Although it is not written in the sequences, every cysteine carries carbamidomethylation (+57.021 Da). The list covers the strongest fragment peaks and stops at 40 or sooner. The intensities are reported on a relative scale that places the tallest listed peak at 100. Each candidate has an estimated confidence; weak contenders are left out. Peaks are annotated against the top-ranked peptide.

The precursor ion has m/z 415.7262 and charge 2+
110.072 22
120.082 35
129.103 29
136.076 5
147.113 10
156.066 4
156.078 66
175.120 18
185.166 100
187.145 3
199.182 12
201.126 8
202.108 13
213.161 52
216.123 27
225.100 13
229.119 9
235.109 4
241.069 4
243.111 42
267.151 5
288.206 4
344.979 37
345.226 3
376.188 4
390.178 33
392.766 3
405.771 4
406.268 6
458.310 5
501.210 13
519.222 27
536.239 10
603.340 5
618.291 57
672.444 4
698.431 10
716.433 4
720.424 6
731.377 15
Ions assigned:
a2: 185.166
y1: 156.078
y5: 618.291
b2: 213.161
y2: 243.111
imm(F): 120.082
y3: 390.178
y4: 519.222
imm(H): 110.072
y6: 731.377
y2-H2O: 225.100
y4-H2O: 501.210
internal VE: 229.119
internal VE-CO: 201.126
internal FS: 235.109
internal VEF: 376.188
Best candidate: VLVEFSH, 0.99
Molecular formula: C39H59N9O11; Monoisotopic mass: 829.4334 Da; Precursor error: +5.3 ppm; Bond coverage: 6 of 6; Species: Homo sapiens

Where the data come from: Source species: Homo sapiens. Fragmentation type: HCD.